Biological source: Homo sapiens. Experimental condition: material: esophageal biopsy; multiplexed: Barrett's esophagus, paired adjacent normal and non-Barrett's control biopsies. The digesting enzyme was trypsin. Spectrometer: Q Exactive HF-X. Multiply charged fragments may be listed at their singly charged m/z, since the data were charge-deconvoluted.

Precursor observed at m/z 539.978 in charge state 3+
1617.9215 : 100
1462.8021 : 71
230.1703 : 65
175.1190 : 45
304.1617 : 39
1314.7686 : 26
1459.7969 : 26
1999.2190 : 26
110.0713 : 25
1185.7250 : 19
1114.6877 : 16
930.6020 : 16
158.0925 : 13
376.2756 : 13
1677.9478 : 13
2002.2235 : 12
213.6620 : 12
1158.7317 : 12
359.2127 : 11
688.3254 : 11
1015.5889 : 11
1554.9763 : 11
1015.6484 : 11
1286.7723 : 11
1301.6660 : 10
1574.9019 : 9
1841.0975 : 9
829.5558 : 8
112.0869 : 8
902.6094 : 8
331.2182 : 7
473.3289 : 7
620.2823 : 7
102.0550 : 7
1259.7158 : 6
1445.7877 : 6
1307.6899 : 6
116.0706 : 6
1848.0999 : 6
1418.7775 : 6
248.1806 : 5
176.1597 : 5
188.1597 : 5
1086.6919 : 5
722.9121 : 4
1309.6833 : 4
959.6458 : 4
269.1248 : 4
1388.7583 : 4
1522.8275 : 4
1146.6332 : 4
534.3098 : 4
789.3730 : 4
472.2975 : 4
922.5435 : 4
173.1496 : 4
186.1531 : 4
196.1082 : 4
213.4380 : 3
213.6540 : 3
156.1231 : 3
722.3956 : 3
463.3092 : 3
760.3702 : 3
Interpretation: [+229.1629]-ELK[+229.1629]TPSAEER (99%)
Theoretical neutral mass: 1616.9139 Da; Share of listed intensity explained: 52%; Cleavages seen: 8 of 9; Order not shown by the fragments: P5-S6
Fragment matches: parent+ 1617.9215; cleaved tag 230.1703; y_1+ 175.1190; y_2+ 304.1617; b_8+ 1314.7686; b_7+ 1185.7250; b_6+ 1114.6877; b_4+ 930.6020; y_1-NH3+ 158.0925; b_1+ 359.2127; y_6+ 688.3254; a_8+ 1286.7723; b_3+ 829.5558; Imm-R-NH3 112.0869; a_4+ 902.6094; a_1+ 331.2182; Imm-E 102.0550; y_9+ 1259.7158; a_6+ 1086.6919; y_8+ 1146.6332; y_7+ 789.3730; b_2+ 472.2975